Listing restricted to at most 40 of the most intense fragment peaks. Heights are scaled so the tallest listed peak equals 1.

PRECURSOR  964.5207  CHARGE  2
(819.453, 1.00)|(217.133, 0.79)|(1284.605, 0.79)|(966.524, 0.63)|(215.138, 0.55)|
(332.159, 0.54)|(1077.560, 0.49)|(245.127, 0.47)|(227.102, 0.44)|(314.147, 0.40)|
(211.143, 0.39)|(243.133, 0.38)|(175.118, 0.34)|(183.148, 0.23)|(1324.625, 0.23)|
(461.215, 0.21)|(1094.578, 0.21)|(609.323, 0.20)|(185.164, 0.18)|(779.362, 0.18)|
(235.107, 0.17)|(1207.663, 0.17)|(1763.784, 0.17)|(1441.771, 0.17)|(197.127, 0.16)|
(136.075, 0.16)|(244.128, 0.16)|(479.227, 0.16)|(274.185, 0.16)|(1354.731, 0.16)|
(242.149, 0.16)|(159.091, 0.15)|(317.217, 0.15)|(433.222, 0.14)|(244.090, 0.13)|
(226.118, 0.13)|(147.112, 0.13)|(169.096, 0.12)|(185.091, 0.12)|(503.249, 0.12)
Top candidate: EIPFSFIQFPIYEGLK (fairly high, 90%)
Theoretical neutral mass: 1927.0131 Da; Precursor error: +7.1 ppm; Matched intensity: 48%; Bond coverage: 10 of 15; Protein: Mitochondrial carrier protein (PANT1444_LOCUS21626, A0A7S0I611); Position in protein: 160-175; Measured neutral mass: 1927.027 Da; Order taken from the database: E1-I2, P3-F4, P10-I11, Y12-E13, G14-L15
Peak labels:
147.112 y1
317.217 y3
609.323 y5
819.453 y7
966.524 y8
1094.578 y9
1207.663 y10
1354.731 y11
1441.771 y12
243.133 b2
1077.560 y9-NH3
215.138 a2
314.147 internal PFS-H2O
332.159 internal PFS
479.227 internal PFSF
503.249 internal PIYE
136.075 imm(Y)

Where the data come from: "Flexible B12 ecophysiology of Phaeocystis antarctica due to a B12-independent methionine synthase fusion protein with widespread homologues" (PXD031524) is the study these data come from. This one is from Phaeocystis antarctica. Protease for the digest: trypsin. Acquired on Q Exactive.